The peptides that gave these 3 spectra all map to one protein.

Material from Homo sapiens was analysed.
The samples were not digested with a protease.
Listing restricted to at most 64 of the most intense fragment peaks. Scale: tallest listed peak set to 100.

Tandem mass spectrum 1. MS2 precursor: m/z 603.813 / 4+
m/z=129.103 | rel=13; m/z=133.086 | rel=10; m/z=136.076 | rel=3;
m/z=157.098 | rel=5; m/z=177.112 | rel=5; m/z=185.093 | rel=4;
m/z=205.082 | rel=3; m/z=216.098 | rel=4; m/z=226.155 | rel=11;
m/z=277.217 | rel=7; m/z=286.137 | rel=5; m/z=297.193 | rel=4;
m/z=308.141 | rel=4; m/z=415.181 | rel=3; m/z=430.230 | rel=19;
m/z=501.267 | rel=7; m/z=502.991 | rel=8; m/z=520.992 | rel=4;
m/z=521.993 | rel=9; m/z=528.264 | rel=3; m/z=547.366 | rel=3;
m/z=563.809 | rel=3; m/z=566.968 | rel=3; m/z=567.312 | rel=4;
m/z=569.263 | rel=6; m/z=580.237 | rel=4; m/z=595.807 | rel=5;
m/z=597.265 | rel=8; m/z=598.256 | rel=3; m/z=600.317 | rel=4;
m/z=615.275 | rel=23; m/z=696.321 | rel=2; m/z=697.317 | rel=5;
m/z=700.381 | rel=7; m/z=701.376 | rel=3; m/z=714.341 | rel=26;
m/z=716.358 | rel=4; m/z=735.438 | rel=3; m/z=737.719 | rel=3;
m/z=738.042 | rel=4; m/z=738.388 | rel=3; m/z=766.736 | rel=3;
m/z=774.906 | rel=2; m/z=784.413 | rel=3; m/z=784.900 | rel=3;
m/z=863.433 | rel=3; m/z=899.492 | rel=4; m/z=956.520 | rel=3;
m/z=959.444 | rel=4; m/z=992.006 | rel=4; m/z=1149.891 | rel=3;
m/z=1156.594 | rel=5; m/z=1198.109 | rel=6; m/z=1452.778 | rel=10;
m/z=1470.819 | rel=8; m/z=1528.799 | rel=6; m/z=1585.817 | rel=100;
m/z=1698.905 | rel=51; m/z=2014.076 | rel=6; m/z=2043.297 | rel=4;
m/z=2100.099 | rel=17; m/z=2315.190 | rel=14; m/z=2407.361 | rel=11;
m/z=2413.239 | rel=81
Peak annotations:
205.082	y2
430.230	y4
501.267	y5
716.358	y7
959.444	y9
700.381	y13++
1528.799	y14
1585.817	y15
1698.905	y16
566.968	y16+++
899.492	y17++
956.520	y18++
2100.099	y20
2315.190	y22
185.093	b2
615.275	b6
714.341	b7
992.006	b19++
784.900	y15-NH3++
597.265	b6-H2O
697.317	b7-NH3
157.098	a2
216.098	SQ internal
226.155	PK internal
297.193	APK internal
Plausible peptides: {"PSQSTNVLGEAKKLNESQAPKAD": 0.99}

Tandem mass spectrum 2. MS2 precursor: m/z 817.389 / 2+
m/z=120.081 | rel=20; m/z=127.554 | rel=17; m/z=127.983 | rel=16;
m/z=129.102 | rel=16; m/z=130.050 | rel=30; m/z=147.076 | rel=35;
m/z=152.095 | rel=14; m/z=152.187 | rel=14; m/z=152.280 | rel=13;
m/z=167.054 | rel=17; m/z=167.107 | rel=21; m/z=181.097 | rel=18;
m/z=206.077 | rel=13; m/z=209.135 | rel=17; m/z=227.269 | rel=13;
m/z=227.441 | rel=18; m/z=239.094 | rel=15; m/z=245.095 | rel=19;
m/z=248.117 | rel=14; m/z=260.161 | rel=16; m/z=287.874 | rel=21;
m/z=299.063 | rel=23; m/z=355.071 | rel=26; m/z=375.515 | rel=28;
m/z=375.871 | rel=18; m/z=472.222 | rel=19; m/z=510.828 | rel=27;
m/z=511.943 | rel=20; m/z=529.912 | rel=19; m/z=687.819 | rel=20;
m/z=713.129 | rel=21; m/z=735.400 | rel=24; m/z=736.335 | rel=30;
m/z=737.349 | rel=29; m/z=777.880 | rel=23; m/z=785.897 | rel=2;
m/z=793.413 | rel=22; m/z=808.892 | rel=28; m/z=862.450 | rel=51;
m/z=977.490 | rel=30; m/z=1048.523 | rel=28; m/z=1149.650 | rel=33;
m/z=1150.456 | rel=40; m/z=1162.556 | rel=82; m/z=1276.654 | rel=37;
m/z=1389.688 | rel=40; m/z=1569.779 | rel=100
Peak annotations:
147.076	y1
260.161	y2
862.450	y7
977.490	y8
1048.523	y9
1162.556	y10
1389.688	y12
245.095	b2
472.222	b4
687.819	b12++
130.050	y1-NH3
181.097	b2-CH4SO
808.892	p-NH3++
120.081	imm. F
Plausible peptides: {"M[+15.9949]PNLNADQRNGFIQ": 0.99}

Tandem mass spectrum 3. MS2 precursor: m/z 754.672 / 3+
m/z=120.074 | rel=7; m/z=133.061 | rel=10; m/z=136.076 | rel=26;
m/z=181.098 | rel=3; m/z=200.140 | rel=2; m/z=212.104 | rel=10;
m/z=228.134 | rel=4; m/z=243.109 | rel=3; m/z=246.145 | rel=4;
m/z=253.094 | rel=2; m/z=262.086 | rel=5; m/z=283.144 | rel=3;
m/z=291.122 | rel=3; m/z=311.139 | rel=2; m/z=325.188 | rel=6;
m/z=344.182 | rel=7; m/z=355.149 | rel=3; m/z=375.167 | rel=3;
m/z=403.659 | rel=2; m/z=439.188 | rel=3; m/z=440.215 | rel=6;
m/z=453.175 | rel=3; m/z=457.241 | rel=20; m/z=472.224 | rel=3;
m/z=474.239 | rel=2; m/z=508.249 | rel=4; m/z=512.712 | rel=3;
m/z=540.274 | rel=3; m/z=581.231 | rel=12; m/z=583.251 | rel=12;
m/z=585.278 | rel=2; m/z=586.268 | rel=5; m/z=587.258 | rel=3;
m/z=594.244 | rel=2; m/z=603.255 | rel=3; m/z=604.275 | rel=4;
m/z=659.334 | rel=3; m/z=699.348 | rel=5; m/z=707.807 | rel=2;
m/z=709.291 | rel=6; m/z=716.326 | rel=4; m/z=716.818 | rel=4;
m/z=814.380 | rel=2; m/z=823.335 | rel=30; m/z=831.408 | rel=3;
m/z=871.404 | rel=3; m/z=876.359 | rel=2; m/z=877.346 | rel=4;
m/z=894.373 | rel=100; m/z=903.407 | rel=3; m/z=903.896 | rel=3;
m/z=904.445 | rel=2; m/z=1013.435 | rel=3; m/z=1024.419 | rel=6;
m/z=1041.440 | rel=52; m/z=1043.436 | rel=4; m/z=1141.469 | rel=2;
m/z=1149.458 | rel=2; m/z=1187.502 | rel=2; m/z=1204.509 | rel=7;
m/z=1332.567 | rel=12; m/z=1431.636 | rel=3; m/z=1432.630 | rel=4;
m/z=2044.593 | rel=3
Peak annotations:
133.061	y1
246.145	y2
457.241	y4
604.275	y5
831.408	y7
253.094	b2
453.175	b4
581.231	b5
291.122	b5++
709.291	b6
355.149	b6++
823.335	b7
894.373	b8
1041.440	b9
1204.509	b10
1332.567	b11
1431.636	b12
716.326	b12++
903.407	b15++
228.134	y2-H2O
440.215	y4-NH3
587.258	y5-NH3
814.380	y7-NH3
403.659	b7-NH3++
876.359	b8-H2O
877.346	b8-NH3
1024.419	b9-NH3
512.712	b9-NH3++
594.244	b10-NH3++
707.807	b12-NH3++
212.104	PN internal
243.109	QN internal
262.086	NM[+15.9949] internal
283.144	FY-CO internal
311.139	FY internal
325.188	PNL internal
472.224	LNM[+15.9949]P internal
474.239	VLNM[+15.9949] internal
136.076	imm. Y
1432.630	b12 isotope
Plausible peptides: {"HDEAQQNAFYQVLNM[+15.9949]PNLN": 0.99}

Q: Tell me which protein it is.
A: Immunoglobulin G-binding protein A (spa, P38507, Staphylococcus aureus).

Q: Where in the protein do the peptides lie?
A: HDEAQQNAFYQVLNMPNLN (39-57), MPNLNADQRNGFIQ (53-66), PSQSTNVLGEAKKLNESQAPKAD (133-155).

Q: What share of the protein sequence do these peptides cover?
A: Sequence coverage: 51/508 residues, 10%.